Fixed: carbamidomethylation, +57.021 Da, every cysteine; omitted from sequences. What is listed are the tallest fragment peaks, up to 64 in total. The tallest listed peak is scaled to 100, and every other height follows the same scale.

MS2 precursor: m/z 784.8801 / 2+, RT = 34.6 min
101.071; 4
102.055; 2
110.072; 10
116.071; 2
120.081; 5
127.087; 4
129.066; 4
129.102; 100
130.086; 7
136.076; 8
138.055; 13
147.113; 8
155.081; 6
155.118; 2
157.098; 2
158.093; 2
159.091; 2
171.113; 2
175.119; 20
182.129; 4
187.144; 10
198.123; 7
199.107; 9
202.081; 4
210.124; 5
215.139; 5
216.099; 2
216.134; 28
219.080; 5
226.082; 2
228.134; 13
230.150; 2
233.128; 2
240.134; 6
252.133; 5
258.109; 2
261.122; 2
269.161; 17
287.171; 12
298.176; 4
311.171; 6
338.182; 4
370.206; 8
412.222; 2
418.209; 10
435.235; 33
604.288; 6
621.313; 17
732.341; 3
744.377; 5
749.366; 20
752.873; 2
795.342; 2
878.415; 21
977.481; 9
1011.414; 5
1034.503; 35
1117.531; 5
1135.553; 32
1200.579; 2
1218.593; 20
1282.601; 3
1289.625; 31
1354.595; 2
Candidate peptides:
1) SKAM[Oxidation]TGVEQWPYR: very high
Modified residues: oxidation on M4; Molecular formula: C69H105N19O21S; Mass error: +0.2 ppm; Explained intensity: 75%; Taxon: Homo sapiens; Observed mass: 1567.746 Da
Peaks accounted for:
101.07 → Imm-Q
102.06 → Imm-E
129.10 → GV-CO internal
136.08 → Imm-Y
157.10 → GV internal
158.09 → y1-NH3
159.09 → Imm-W
175.12 → y1
198.12 → b2-H2O
199.11 → b2-NH3
216.13 → b2
219.08 → AM[Oxidation] internal
233.13 → PY-CO internal
258.11 → EQ internal
261.12 → PY internal
269.16 → b3-H2O
287.17 → b3
338.18 → y2
370.21 → b4-CH4SO
418.21 → y3-NH3
435.24 → y3
604.29 → y4-NH3
621.31 → y4
732.34 → y5-NH3
749.37 → y5
878.42 → y6
977.48 → y7
1034.50 → y8
1117.53 → y9-H2O
1135.55 → y9
1218.59 → y10-CH4SO
1289.63 → y11-CH4SO

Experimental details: Sample organism: Homo sapiens. Experimental condition: material: fibroblast cells; treatment: interleukin 1-beta; extract: nuclear protein fraction; method: data-dependent LC-MS/MS, Q Exactive, label-free. The sample was digested using trypsin. Fragmentation mode: HCD.